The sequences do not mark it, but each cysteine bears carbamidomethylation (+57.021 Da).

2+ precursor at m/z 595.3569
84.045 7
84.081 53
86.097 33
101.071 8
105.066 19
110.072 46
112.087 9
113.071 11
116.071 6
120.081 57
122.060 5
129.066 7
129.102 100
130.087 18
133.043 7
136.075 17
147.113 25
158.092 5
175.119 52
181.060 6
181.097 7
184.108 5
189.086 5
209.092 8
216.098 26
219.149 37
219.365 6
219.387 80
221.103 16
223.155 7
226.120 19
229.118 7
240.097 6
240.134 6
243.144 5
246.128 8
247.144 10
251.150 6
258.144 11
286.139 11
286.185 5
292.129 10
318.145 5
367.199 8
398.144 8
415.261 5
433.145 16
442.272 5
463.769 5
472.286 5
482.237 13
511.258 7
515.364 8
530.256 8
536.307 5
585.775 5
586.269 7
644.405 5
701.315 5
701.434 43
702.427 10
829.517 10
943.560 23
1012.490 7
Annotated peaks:
y1 +R 175.12
y4 +IVK 515.36
y5 +E 644.41
y6 +G 701.43
y7 +K 829.52
y7++ 415.26
y8 +N 943.56
y8++ 472.29
b2 +FV 247.14
y1-NH3 158.09
y2-NH3 286.19
y8-NH3++ 463.77
a2 219.15
immonium E-H2O 84.05
immonium K-NH3 84.08
immonium L/I 86.10
immonium R-NH3 112.09
immonium F 120.08
Possible identities:
  FVNKGEIVKR | 0.99
PTMs: none | Matched intensity: 37% | Backbone bonds with an ion: 6 of 9 | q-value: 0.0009 | Neutral mass: 1188.699 Da

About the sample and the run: The sample analysed here came from Saccharomyces cerevisiae. Conditions of this sample: strain: BY4741; material: anti-HA immunoprecipitate of cell lysate; genotype: rub1 deletion expressing HA-tagged P. falciparum NEDD8; treatment: anti-HA immunoprecipitation; medium: YPD; extract: in-gel tryptic digest. Enzyme used for proteolysis: trypsin. Recorded with HCD fragmentation (instrument: Q Exactive HF).